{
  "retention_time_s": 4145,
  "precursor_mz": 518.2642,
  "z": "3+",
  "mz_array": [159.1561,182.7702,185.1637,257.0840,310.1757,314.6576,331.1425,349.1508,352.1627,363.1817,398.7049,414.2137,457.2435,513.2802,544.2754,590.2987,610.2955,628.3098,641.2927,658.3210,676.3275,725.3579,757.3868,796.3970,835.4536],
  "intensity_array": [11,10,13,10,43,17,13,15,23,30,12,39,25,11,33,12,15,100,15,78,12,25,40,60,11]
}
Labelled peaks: [(310.1757, "y2"), (314.6576, "b5++"), (331.1425, "NSF-H2O internal"), (349.1508, "NSF internal"), (352.1627, "HVD internal"), (363.1817, "b6++"), (398.7049, "b7++"), (414.2137, "b3"), (457.2435, "y3"), (513.2802, "b4"), (544.2754, "y4"), (610.2955, "b5-H2O"), (628.3098, "b5"), (641.2927, "y5-NH3"), (658.3210, "y5"), (725.3579, "b6"), (757.3868, "y6"), (796.3970, "b7")]
Peptide candidates:
1) YIHVDPAVNSFYK (confident)
Modifications: none
Formula: C74H105N17O20
Share of listed intensity explained: 88%
Bonds covered: 9 of 12
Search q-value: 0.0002
Stretches of unproven order: Y1-H3, Y12-K13

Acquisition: The study's record names Ramazzottius varieornatus and Hypsibius exemplaris. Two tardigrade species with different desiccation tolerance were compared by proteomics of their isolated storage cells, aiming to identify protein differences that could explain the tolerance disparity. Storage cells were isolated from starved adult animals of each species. Proteins were subjected to digestion with trypsin. Fragmentation was carried out by HCD, with Orbitrap Exploris 480 as the instrument.